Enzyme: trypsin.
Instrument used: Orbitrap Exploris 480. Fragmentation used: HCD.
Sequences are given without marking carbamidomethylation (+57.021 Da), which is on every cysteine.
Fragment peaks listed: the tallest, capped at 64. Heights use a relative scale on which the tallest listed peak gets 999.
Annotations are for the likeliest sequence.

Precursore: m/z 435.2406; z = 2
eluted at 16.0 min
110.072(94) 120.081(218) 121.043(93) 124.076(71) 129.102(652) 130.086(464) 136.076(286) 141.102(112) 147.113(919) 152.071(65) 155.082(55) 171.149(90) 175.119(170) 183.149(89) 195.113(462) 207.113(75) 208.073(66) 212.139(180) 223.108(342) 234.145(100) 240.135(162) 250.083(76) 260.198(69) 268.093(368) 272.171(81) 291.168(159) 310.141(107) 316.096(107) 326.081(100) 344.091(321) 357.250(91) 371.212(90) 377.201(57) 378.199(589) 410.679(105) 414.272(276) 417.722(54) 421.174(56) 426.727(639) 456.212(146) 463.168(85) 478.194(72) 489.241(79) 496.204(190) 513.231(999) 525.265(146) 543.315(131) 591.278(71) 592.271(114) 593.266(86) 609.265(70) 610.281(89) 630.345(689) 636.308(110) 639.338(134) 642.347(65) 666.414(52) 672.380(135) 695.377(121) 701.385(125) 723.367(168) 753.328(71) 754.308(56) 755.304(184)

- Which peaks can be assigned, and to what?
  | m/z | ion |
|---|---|
| 147.113 | y1 +K |
| 260.198 | y2 +I |
| 357.250 | y3 +P |
| 414.272 | y4 +G |
| 543.315 | y5 +E |
| 371.212 | y7^2+ +TP |
| 456.212 | b5 |
| 513.231 | b6 +G |
| 610.281 | b7 +P |
| 723.367 | b8 +I |
| 129.102 | y1-18 |
| 130.086 | y1-17 |
| 592.271 | b7-18 |
| 695.377 | a8 |
| 426.727 | p-17^2+ |

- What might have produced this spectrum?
  AGTPEGPIK - high

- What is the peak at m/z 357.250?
  The identity of the m/z 357.250 peak is y3: the last 3 residues (PIK), charge 1+.

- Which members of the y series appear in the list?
  y1, y2, y3, y4, y5 and y7.

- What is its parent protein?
  Musculoskeletal embryonic nuclear protein 1 (Mustn1, Q99JI1), residues 4 to 12.

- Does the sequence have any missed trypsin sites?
  The peptide contains none.